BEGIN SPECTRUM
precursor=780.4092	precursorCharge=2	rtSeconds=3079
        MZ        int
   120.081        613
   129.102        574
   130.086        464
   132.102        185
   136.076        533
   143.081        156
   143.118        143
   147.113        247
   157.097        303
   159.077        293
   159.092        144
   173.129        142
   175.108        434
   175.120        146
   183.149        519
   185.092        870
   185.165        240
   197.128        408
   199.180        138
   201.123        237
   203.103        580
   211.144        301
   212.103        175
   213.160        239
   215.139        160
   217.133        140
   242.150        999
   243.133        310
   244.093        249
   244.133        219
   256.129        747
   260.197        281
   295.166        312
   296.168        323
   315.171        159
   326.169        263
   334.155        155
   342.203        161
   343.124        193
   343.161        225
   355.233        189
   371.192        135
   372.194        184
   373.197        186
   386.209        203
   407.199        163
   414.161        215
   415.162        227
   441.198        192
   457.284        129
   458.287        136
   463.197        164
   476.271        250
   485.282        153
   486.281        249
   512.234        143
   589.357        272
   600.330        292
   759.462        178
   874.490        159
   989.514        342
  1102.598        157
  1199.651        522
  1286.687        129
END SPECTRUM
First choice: TTASPLDDAVLSELK
Confidence in the match: firm
Close rivals: none
Modified residues: none
Calculated mass: 1558.8090 Da
Precursor mass error: -3.3 ppm
Bonds covered: 11 of 14
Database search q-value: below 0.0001
Protein match: ATP synthase peripheral stalk subunit OSCP, mitochondrial (Atp5po, Q9DB20)
Residues: 144-158
Organism: Mus musculus
Observed mass: 1558.804 Da
Cleavage: one end was not made by the enzyme
Order taken from the database: A9-V10, S12-E13
Fragment assignments: 129.102 y1-H2O; 130.086 y1-NH3; 147.113 y1; 175.108 a2; 185.092 b2-H2O; 203.103 b2; 256.129 b3-H2O; 260.197 y2; 326.169 internal PLD; 343.161 b4-H2O; 441.198 internal PLDD; 476.271 y4; 512.234 internal PLDDA; 589.357 y5; 600.330 y11++; 759.462 y7; 874.490 y8; 989.514 y9; 1102.598 y10; 1199.651 y11; 1286.687 y12

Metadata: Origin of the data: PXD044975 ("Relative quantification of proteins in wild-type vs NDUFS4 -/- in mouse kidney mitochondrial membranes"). The sample was obtained from Mus musculus. Sample details: material: kidney mitochondrial membranes; genotype: Ndufs4 knockout (-/-); health: Leigh syndrome model; time: age 4-5 weeks. Digested with trypsin. Precursors were fragmented using HCD; instrument: Q Exactive HF.